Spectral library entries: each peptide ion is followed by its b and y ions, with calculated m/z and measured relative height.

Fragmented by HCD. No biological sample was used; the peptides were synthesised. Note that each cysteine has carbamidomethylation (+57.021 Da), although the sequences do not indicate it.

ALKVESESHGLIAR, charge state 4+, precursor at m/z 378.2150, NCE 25
175.12 7 y_1
180.12 1 y_3²⁺
185.13 7 b_2
246.16 12 y_2
271.17 1 b_5²⁺
313.22 2 b_3
314.69 1 b_6²⁺
323.84 1 y_9³⁺
327.84 1 b_9³⁺
333.71 18 y_6²⁺
346.85 1 b_10³⁺
359.24 16 y_3
377.22 29 y_7²⁺
399.88 1 y_11³⁺
412.29 6 b_4
441.74 11 y_8²⁺
442.58 92 y_12³⁺
445.91 1 b_13³⁺
472.32 9 y_4
480.27 58 y_13³⁺
485.26 55 y_9²⁺
491.25 1 b_9²⁺
519.76 3 b_10²⁺
529.35 49 y_5
541.33 2 b_5
549.78 42 y_10²⁺
576.31 1 b_11²⁺
599.31 100 y_11²⁺
628.37 1 b_6
663.36 9 y_12²⁺
666.40 8 y_6
668.37 1 b_13²⁺
753.44 7 y_7
882.48 2 y_8
969.51 7 y_9
1098.55 1 y_10

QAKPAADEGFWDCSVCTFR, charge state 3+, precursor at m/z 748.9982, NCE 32
175.12 21 y_1
200.10 3 b_2
322.19 14 y_2
328.20 3 b_3
423.24 16 y_3
434.71 3 b_9²⁺
583.27 51 y_4
682.33 29 y_5
682.35 29 b_7
769.37 47 y_6
811.39 4 b_8
868.42 23 b_9
929.40 71 y_7
1015.48 27 b_10
1044.42 100 y_8
1230.50 38 y_9

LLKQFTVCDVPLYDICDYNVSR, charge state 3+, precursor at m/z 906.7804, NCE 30
175.12 9 y_1
227.18 9 b_2
262.15 20 y_2
355.27 3 b_3
361.22 8 y_3
377.18 3 y_6²⁺
457.20 6 y_7²⁺
475.26 14 y_4
483.33 10 b_4
513.74 5 y_8²⁺
553.29 22 b_9²⁺
602.82 4 b_10²⁺
630.40 9 b_5
638.33 41 y_5
651.35 2 b_11²⁺
652.78 4 y_10²⁺
731.45 7 b_6
753.35 36 y_6
757.85 58 y_12²⁺
807.39 2 y_13²⁺
830.51 18 b_7
846.94 4 b_14²⁺
913.38 100 y_7
990.54 3 b_8
1026.47 43 y_8
1105.57 26 b_9
1141.49 59 y_9
1204.64 36 b_10
1304.56 60 y_10
1414.78 5 b_12
1417.64 14 y_11
1514.69 64 y_12
1692.87 2 b_14
1728.79 2 y_14

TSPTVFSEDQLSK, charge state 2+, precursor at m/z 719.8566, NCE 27
147.11 2 y_1
189.09 5 b_2
234.14 4 y_2
286.14 1 b_3
347.23 2 y_3
387.19 2 b_4
475.29 2 y_4
477.23 1 y_8²⁺
486.26 3 b_5
526.77 1 y_9²⁺
577.29 1 y_10²⁺
590.31 2 y_5
625.82 100 y_11²⁺
633.32 1 b_6
669.33 3 y_12²⁺
719.36 5 y_6
720.36 4 b_7
806.39 14 y_7
849.40 1 b_8
953.46 30 y_8
964.43 1 b_9
1052.53 10 y_9
1092.48 1 b_10
1153.57 5 y_10
1205.57 1 b_11
1250.63 7 y_11
1292.60 1 b_12
1337.66 1 y_12

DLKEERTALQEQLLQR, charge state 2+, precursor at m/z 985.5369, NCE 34
175.12 100 y_1
229.12 6 b_2
303.18 22 y_2
357.21 4 b_3
416.26 19 y_3
486.26 20 b_4
528.79 3 b_9²⁺
529.35 13 y_4
592.82 7 b_10²⁺
615.30 6 b_5
678.39 34 y_11²⁺
721.37 19 b_12²⁺
742.91 52 y_12²⁺
771.40 11 b_6
777.91 3 b_13²⁺
786.45 15 y_6
871.48 6 y_14²⁺
898.48 5 b_15²⁺
914.51 20 y_7
928.02 76 y_15²⁺
943.48 7 b_8

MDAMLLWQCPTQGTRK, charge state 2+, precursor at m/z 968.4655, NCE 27
247.07 4 b_2
318.11 30 b_3
449.15 12 b_4
461.28 9 y_4
562.24 25 b_5
631.31 8 y_10²⁺
675.32 17 b_6
687.85 14 y_11²⁺
744.39 11 y_12²⁺
787.44 39 y_7
809.91 10 y_13²⁺
845.43 24 y_14²⁺
861.40 7 b_7
947.47 53 y_8
989.46 9 b_8
1075.53 61 y_9
1149.49 7 b_9
1261.61 100 y_10
1374.69 59 y_11
1487.78 16 y_12

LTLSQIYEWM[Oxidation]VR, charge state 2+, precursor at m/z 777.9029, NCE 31
175.12 17 y_1
215.14 39 b_2
543.31 14 b_5
607.30 14 y_4
736.34 31 y_5
899.41 100 y_6
948.50 12 b_8
1012.49 45 y_7
1140.55 15 y_8
1227.58 44 y_9